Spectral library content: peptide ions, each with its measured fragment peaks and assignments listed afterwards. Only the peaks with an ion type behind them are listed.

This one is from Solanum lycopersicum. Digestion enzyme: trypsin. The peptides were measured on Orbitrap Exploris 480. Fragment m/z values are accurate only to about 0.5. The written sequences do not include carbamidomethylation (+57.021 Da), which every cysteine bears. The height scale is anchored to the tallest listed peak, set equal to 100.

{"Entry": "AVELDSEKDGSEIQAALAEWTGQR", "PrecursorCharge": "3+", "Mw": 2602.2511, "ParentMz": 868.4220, "mass": [847.39, 960.48, 1031.51, 776.39, 848.38, 1102.60, 647.27, 961.50, 1260.50, 171.14, 1032.42, 300.17, 143.06, 360.14, 786.89, 648.26, 461.22, 1230.64, 175.09, 1231.52, 1373.66, 777.50, 1374.74, 758.31, 1261.56, 987.39, 1131.50, 822.53, 751.29, 742.43, 829.31, 444.20, 413.18], "y": [100, 60, 58, 56, 46, 46, 34, 32, 26, 26, 26, 23, 22, 21, 19, 19, 18, 16, 15, 15, 14, 12, 11, 10, 10, 10, 9, 9, 9, 8, 8, 7, 7], "ion": ["y7", "y8", "y9", "y6", "y7 iso1", "y10", "y5", "y8 iso1", "b12", "b2", "y9 iso1", "b3", "a2", "y3", "b15^2", "y5 iso1", "y4", "y11", "y1", "y11 iso1", "b13", "y6 iso1", "b13 iso1", "y6-H2O", "b12 iso1", "b9", "b11", "b16^2", "b14^2", "b14-H2O^2", "y7-H2O", "y4-NH3", "b4"]}
Confidence: 0.99

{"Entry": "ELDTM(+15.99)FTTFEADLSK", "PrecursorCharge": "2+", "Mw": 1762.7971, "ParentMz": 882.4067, "mass": [1158.58, 1011.50, 662.36, 809.39, 215.15, 910.47, 462.20, 234.18, 533.27, 441.12, 1012.52, 347.14, 1159.67, 340.10, 911.41, 810.45, 225.14, 663.41, 217.15, 606.21, 653.46, 588.23, 445.23], "y": [100, 100, 77, 54, 51, 45, 41, 41, 40, 39, 38, 36, 34, 27, 27, 25, 23, 23, 23, 23, 22, 20, 19], "ion": ["y10", "y9", "y6", "y7", "a2", "y8", "y4", "y2", "y5", "b4-H2O", "y9 iso1", "y3", "y10 iso1", "b3-H2O", "y8 iso1", "y7 iso1", "b2-H2O", "y6 iso1", "y2-NH3", "b5", "y11^2", "b5-H2O", "y4-NH3"]}
Confidence: 0.99